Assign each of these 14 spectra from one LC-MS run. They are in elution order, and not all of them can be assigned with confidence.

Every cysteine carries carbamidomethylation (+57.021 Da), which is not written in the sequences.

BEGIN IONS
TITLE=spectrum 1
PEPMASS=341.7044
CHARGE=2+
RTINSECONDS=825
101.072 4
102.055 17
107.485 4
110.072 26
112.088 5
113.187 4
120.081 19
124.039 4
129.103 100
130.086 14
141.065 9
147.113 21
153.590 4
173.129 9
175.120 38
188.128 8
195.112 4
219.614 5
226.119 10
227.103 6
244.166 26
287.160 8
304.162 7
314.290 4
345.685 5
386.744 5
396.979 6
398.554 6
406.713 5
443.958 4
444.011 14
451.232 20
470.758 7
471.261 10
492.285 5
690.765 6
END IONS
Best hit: unassigned
Measured neutral mass: 681.394 Da

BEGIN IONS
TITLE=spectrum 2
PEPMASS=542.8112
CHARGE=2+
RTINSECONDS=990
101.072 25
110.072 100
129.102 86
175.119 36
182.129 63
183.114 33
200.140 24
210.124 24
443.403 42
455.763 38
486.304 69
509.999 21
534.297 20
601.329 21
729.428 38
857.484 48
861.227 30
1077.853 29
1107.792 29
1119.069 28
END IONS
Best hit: QVQKDTPIR [confident, 98%]
Molecular formula: C46H81N15O15 | Measured neutral mass: 1083.608 Da
Fragment annotation:
- a1, 101.072
- y1, 175.119
- a2, 200.140
- b2-H2O, 210.124
- y4, 486.304
- precursor-NH3(2+), 534.297
- y5, 601.329
- y6, 729.428
- y7, 857.484

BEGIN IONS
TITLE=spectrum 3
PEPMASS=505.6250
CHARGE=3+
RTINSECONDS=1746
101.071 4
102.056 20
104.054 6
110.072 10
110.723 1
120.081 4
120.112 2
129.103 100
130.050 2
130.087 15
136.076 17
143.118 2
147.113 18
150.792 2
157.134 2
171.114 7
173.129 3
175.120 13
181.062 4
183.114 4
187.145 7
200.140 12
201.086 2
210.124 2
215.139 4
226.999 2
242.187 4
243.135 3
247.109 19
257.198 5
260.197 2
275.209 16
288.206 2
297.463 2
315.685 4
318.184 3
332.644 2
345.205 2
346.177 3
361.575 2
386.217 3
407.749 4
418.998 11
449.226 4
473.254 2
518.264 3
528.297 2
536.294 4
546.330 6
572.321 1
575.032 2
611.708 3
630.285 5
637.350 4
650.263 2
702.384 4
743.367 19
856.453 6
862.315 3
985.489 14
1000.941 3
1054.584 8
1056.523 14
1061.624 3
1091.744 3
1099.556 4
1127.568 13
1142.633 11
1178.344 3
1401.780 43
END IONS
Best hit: IGASREEIIEAAKK [probable, 95%]
Molecular formula: C65H115N19O22 | Measured neutral mass: 1513.853 Da
Fragment annotation:
- E immonium, 102.056
- y1-H2O, 129.103
- y1-NH3, 130.087
- a2, 143.118
- y1, 147.113
- b2, 171.114
- y2-H2O, 257.198
- y2, 275.209
- y5, 546.330
- y11(2+), 637.350
- b7, 743.367
- b8, 856.453
- y13, 1401.780

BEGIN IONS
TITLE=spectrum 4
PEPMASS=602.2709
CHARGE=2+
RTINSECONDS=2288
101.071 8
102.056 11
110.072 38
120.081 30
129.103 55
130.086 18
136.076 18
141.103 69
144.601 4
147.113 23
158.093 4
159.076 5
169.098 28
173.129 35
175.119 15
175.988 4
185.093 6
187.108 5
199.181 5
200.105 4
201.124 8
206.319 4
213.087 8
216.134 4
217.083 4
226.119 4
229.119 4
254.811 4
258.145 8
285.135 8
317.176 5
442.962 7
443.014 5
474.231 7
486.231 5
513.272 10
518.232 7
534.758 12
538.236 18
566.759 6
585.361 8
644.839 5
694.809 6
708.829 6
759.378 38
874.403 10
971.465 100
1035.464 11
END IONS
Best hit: not identified
Measured neutral mass: 1202.527 Da

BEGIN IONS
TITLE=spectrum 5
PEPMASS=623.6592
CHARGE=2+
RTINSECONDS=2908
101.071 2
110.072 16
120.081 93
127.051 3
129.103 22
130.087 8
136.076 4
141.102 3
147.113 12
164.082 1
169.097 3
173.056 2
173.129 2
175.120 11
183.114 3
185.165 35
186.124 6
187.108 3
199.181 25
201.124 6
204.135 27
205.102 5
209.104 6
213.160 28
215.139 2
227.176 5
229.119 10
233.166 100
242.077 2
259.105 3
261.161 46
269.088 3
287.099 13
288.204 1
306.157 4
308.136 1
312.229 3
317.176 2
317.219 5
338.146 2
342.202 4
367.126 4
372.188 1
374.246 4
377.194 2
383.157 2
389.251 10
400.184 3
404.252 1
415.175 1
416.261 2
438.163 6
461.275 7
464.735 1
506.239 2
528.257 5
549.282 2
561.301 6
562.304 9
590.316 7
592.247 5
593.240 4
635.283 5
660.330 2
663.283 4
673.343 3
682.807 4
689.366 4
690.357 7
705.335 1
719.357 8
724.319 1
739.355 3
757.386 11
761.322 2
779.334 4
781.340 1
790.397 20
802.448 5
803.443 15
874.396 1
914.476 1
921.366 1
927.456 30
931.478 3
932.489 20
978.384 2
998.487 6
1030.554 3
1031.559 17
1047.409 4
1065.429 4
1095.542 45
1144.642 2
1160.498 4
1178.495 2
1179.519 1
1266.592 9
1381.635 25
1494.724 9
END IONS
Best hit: no confident match
Measured neutral mass: 1245.304 Da
Part of the spectrum fits: FIIIDGNPAHAEEGSLGK, 3+, precursor 623.33. Ions: y1 147.113, y2 204.135, b2 261.161, y3 317.219, b3 374.246, y4 404.252, y5 461.275, y6 590.316, y7 719.357, y8 790.397, y9 927.456, y10 998.487, y11 1095.542, y14 1381.635, y15 1494.724

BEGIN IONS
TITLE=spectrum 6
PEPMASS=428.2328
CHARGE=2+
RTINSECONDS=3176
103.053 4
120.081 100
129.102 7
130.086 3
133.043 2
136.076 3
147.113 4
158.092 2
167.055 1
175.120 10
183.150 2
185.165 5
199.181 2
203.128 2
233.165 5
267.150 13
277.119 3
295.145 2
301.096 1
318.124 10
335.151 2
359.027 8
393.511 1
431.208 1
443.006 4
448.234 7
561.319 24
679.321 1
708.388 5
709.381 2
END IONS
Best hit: unassigned
Measured neutral mass: 854.451 Da

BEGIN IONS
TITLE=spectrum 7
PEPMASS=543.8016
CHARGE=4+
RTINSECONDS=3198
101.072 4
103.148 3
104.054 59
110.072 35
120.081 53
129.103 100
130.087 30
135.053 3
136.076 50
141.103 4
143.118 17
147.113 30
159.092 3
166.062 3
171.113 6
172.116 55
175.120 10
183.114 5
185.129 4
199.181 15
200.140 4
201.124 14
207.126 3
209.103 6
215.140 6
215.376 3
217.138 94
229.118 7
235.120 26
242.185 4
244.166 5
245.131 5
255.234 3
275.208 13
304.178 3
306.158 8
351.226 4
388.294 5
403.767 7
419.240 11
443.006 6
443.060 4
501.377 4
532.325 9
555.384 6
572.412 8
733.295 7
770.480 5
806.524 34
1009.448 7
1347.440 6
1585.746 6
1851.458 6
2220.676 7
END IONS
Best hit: MLLDSDTAKDYIPHALLKK [probable, 90%]
Molecular formula: C98H162N24O29S | Measured neutral mass: 2171.177 Da
Fragment annotation:
- M immonium, 104.054
- H immonium, 110.072
- y1-H2O, 129.103
- y1-NH3, 130.087
- Y immonium, 136.076
- y1, 147.113
- internal-AL, 185.129
- internal-AK, 200.140
- internal-LD-CO, 201.124
- internal-PH-CO, 207.126
- internal-HA, 209.103
- a2, 217.138
- internal-LD, 229.118
- internal-PH, 235.120
- internal-LK, 242.185
- b2, 245.131
- y2, 275.208
- internal-PHA, 306.158
- y3, 388.294
- y7(2+), 403.767
- internal-IPHA, 419.240
- y4, 501.377
- internal-PHALL, 532.325
- y5-NH3, 555.384
- y5, 572.412
- y7, 806.524

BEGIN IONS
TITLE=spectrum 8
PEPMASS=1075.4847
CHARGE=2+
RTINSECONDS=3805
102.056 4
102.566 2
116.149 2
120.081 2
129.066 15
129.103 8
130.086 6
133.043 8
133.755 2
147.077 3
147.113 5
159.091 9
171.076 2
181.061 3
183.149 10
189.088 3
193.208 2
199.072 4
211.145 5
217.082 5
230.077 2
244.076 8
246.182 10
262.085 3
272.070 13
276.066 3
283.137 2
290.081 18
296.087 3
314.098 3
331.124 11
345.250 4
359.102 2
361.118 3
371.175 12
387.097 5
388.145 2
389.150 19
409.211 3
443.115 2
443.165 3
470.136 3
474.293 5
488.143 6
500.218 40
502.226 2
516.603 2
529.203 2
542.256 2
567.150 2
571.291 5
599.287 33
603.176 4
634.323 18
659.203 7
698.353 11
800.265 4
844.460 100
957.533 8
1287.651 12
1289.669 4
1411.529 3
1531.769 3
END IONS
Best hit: unknown
Measured neutral mass: 2148.955 Da

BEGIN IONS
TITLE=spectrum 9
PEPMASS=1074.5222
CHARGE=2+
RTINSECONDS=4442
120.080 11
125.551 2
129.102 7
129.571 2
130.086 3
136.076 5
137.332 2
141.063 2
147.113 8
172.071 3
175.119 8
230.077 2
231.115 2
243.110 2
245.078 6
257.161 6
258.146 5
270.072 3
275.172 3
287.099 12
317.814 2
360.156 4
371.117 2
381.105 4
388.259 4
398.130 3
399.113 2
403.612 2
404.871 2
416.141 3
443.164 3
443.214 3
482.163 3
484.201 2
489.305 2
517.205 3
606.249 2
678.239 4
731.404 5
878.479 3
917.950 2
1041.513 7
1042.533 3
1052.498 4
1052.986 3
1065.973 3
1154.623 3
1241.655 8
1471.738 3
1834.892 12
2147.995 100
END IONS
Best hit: no confident match
Measured neutral mass: 2147.030 Da
Part of the spectrum fits: GNDEFTELSIYFNQTIQK, 2+, precursor 1074.02. Ions: y1 147.113, b2 172.071, y2 275.172, b3 287.099, y3 388.259, b4 416.141, y4 489.305, y6 731.404, y9 1154.623, y10 1241.655

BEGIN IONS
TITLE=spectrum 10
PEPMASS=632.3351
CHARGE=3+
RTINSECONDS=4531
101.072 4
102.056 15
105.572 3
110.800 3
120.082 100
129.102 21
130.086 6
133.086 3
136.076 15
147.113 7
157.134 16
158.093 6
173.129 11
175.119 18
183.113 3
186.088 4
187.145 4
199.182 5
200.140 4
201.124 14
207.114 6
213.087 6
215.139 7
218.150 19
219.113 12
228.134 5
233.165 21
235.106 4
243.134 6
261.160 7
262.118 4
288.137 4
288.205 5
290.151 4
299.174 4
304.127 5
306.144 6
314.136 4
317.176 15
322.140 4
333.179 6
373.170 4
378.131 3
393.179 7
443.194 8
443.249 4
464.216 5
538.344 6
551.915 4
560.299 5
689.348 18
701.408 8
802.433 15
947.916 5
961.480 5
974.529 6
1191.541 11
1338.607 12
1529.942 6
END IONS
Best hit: no peptide assigned
Measured neutral mass: 1893.983 Da

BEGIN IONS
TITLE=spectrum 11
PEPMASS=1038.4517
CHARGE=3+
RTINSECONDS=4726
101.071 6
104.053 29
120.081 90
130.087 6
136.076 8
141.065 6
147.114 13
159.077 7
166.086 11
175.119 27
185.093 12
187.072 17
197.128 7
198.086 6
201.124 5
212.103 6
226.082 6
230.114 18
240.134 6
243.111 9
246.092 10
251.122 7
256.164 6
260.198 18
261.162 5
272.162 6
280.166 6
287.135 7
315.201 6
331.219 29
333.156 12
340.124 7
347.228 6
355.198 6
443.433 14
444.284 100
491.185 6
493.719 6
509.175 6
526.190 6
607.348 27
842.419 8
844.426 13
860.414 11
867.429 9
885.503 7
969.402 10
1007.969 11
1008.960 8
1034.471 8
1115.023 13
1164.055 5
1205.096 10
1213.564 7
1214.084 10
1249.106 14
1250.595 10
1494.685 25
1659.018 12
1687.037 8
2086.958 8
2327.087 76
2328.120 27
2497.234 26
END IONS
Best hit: DNKADGCLLFMMNFDDTEEMEYPSLK [possible, 60%]
Measured neutral mass: 3112.333 Da
Fragment annotation:
- M immonium, 104.053
- F immonium, 120.081
- y1-NH3, 130.087
- Y immonium, 136.076
- y1, 147.114
- y2, 260.198
- y3, 347.228
- y4, 444.284
- internal-TEEM, 491.185
- y5, 607.348
- y7, 867.429

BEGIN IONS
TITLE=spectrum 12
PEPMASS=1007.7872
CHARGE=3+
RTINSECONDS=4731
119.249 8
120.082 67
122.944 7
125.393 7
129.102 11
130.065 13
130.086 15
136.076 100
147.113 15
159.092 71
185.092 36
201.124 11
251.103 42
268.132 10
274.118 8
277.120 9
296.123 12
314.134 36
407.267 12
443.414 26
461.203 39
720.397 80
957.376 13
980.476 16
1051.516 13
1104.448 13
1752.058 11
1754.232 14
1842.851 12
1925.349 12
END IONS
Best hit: DYNCKFEFYTTTVDWAEMPSEFIK [probable, 90%]
Molecular formula: C139H193N29O43S2 | Measured neutral mass: 3020.340 Da
Fragment annotation:
- F immonium, 120.082
- y1-H2O, 129.102
- y1-NH3, 130.086
- Y immonium, 136.076
- y1, 147.113
- W immonium, 159.092
- internal-PS, 185.092
- internal-TV, 201.124
- a2, 251.103
- internal-FE, 277.120
- internal-PSE-H2O, 296.123
- internal-PSE, 314.134
- y3, 407.267
- internal-PSEF, 461.203
- y6, 720.397
- b7, 957.376
- y8, 980.476
- y9, 1051.516
- b8, 1104.448

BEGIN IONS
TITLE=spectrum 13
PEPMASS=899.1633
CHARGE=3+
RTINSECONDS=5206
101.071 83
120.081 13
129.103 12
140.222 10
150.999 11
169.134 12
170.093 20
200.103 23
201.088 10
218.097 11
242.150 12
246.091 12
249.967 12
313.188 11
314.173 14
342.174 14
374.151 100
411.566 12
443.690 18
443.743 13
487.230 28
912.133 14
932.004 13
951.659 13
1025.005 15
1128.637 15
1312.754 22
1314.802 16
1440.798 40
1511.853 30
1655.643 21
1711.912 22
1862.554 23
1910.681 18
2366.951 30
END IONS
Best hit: unknown
Measured neutral mass: 2694.468 Da
Part of the spectrum fits: NMQLIEALAQAAGAAIGASRPVAETLK, 3+, precursor 898.83. Ions: b2 246.091, b3 374.151, b4 487.230, y11 1128.637, y13 1312.754, y16 1511.853

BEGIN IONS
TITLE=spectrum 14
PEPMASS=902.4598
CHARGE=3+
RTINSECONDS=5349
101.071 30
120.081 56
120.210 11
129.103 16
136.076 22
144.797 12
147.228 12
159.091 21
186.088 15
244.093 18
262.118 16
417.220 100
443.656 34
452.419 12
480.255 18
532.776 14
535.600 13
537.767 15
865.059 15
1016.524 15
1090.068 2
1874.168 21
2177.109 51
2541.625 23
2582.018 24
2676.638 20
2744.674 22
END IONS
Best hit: ANQDVFNIFLQILDDGRLTDGQGR [possible, 60%]
Measured neutral mass: 2704.358 Da
Fragment annotation:
- Q immonium, 101.071
- F immonium, 120.081
- b2, 186.088
- y4, 417.220
- y9(2+), 480.255
- y10(2+), 537.767

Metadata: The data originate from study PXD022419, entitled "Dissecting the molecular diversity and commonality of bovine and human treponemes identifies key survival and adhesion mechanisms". Conditions of this sample: material: cell pellet. The proteins had been digested by trypsin. The mass spectrometer used for acquisition was Q Exactive.